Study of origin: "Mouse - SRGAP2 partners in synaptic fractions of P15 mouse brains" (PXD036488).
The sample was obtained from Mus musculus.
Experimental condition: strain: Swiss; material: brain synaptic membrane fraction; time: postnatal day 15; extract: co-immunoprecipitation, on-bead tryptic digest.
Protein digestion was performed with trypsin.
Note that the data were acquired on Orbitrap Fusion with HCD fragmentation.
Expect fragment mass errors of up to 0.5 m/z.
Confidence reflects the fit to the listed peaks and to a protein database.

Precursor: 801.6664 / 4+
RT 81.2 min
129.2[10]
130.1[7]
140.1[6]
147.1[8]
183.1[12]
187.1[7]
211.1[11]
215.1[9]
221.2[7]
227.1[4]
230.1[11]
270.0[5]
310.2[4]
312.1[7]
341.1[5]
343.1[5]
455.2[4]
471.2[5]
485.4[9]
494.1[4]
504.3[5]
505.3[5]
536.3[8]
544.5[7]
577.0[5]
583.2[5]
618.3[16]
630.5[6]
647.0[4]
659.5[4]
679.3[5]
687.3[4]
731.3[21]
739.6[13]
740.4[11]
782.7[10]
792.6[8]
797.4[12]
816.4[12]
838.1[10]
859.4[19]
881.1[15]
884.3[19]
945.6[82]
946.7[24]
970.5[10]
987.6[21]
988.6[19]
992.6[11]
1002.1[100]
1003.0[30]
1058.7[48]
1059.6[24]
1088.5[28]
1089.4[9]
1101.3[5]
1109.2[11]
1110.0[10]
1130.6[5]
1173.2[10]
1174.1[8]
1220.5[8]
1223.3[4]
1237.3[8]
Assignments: 1002.1 (b16(2+)) | 945.6 (b15(2+)) | 1058.7 (b17(2+)) | 1088.5 (y9) | 987.6 (y8) | 731.3 (y6) | 859.4 (y7) | 618.3 (y5) | 881.1 (b14(2+)) | 797.4 (p-18(4+)) | 816.4 (b13(2+)) | 129.2 (y1-18) | 782.7 (b19(3+)) | 970.5 (b8) | 1173.2 (b19(2+)) | 1089.4 (y9 iso1) | 215.1 (b2) | 1237.3 (b20(2+)) | 147.1 (y1) | 187.1 (a2) | 504.3 (y4)
Putative peptide: TLVEEERLRYLNDEELITQQLNDLEK
Confidence in the match: firm, 99%
Chemical formula: C138H227N37O50
Bonds covered: 13 of 25
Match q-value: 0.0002
From protein: SRC kinase signaling inhibitor 1 (Srcin1, Q9QWI6)